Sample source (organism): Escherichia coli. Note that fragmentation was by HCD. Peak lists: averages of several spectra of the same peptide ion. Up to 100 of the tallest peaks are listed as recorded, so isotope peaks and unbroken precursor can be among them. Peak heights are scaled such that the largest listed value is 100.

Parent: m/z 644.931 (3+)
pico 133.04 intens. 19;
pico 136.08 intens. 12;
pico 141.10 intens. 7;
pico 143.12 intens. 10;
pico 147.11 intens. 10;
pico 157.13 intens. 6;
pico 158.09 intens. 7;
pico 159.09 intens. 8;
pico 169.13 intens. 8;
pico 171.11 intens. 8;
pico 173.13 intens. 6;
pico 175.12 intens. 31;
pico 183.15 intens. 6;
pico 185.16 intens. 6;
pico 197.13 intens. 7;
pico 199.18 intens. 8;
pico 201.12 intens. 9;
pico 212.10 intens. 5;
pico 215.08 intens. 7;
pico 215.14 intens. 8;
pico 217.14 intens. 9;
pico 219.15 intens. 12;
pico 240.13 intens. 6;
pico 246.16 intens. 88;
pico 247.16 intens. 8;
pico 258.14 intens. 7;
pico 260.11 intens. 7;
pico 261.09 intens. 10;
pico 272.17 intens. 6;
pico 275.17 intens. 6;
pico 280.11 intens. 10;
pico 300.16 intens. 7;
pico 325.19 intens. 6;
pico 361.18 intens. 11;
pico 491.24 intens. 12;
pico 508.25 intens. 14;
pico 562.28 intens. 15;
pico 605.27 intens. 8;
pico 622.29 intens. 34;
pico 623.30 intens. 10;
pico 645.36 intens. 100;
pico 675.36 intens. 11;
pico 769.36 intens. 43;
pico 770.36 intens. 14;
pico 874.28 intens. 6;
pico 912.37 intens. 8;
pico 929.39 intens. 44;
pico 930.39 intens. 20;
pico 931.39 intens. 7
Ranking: {"GAMEC(+57.02)NGNGLC(+57.02)FNFDAR": 0.99}
Formula: C78H117N25O27S3 | Theoretical neutral mass: 1931.7713 Da | Species: Escherichia coli
Explained peaks: 133.04 -> C(cam) immonium; 143.12 -> internal GL-CO; 158.09 -> y1-NH3; 171.11 -> internal GL; 175.12 -> y1; 246.16 -> y2; 247.16 -> y2 13C; 260.11 -> b3; 261.09 -> internal ME; 361.18 -> y3; 508.25 -> y4; 605.27 -> y5-NH3; 622.29 -> y5; 623.30 -> y5 13C; 769.36 -> y6; 770.36 -> y6 13C; 874.28 -> b9-NH3; 912.37 -> y7-NH3; 929.39 -> y7; 930.39 -> y7 13C; 931.39 -> y7 13C2